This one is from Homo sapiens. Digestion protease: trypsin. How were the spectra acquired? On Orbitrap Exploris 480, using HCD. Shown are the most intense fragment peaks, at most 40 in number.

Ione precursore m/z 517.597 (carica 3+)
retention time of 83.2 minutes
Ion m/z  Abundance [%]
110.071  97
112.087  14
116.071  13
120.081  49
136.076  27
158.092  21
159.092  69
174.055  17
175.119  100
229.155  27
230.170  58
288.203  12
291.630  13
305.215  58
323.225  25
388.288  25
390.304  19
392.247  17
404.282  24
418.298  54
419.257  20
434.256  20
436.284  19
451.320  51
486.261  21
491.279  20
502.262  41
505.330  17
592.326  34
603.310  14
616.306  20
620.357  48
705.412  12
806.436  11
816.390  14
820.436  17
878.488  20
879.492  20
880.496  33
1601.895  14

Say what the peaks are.
175.119 (y1), 502.262 (y4), 616.306 (y5), 392.247 (b1), 505.330 (b2), 620.357 (b3), 806.436 (b4), 158.092 (y1-NH3), 112.087 (R-NH3 immonium), 159.092 (W immonium), 305.215 (tag ion)

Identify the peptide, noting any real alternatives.
(tmtpro)-SLDWENPTER
How sure: confident, 99%

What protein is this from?
Glycogen debranching enzyme (AGL, P35573), residues 64 to 73.

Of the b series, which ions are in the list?
b1, b2, b3 and b4.

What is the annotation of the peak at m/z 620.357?
That's b3 at m/z 620.357, in other words the first 3 residues (SLD), charge 1+.